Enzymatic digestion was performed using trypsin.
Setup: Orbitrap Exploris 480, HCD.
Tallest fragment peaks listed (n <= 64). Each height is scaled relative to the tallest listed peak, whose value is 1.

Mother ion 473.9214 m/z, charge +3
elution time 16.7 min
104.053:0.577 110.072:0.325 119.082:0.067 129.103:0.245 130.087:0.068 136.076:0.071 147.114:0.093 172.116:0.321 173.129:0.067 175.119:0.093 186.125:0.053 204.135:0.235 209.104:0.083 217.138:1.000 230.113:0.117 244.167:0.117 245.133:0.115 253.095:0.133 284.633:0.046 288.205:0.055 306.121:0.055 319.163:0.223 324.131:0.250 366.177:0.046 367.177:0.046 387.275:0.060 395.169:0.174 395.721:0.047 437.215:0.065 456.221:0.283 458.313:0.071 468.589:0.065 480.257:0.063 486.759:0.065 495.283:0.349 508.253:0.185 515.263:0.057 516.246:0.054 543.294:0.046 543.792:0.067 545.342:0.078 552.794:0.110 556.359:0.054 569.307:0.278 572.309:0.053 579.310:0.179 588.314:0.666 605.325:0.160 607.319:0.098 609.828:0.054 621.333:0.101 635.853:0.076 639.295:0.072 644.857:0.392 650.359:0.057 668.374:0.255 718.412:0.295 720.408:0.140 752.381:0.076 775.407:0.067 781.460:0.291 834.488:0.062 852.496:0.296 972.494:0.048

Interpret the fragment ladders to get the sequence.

The precursor at m/z 473.9214 with charge 3+ has a neutral mass of 1418.742 Da.

The y-ion series, read from the C-terminus, with a start of 19.018 (water plus a proton):
y1 147.114: +128.096 = K
y2 204.135: +57.021 = G
y3 319.163: +115.028 = D
y4 456.221: +137.058 = H
y5 569.307: +113.086 = L/I
y6 668.374: +99.067 = V
y7 781.460: +113.086 = L/I
y8 852.496: +71.036 = A
Last y ion to MH+: 567.25 = residues left unassigned

b series read N-terminus first; origin at a proton (1.007):
b2 245.133: +244.126 = a gap that fits F + P, or L/I + M (order open)
b? 639.295: +394.162 = residues left unassigned
b? 752.381: +113.086 = L/I

Between the cleavages of b 245.133 and y 852.496, by the precursor mass: 323.13 = a gap that fits H + W (order open)

That gives [244.126][323.13]ALVLHDGK; these steps do not settle the rest. Mass does not tell L from I, so L stands for either.

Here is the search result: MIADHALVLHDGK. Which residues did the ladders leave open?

MI accounts for the 244.126 gap (calc. 244.125).
ADH accounts for the 323.13 gap (calc. 323.123).
The peptide's calculated mass is 1418.734 Da.

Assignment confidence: almost certain, 99%
Labelled peaks:
- a2+, 217.138
- y11++, 588.314
- imm. M, 104.053
- y12++, 644.857
- y9++, 495.283
- imm. H, 110.072
- y8+, 852.496
- y7+, 781.460
- y4+, 456.221
- y5+, 569.307
- y6+, 668.374
- int. ADH, 324.131
- y1-H2O+, 129.103
- y2+, 204.135
- y3+, 319.163
- y11-H2O++, 579.310
- int. ADHA, 395.169
- int. DH, 253.095
- b2+, 245.133
- y10++, 552.794
- y1+, 147.114
- int. HA, 209.104
- y12-H2O++, 635.853
- b7+, 752.381
- b6+, 639.295
- y1-NH3+, 130.087
- y10-H2O++, 543.792
- int. IADH, 437.215
- y8-H2O+, 834.488
- y6-H2O+, 650.359
- y2-H2O+, 186.125
- b5++, 284.633
- int. LHD, 366.177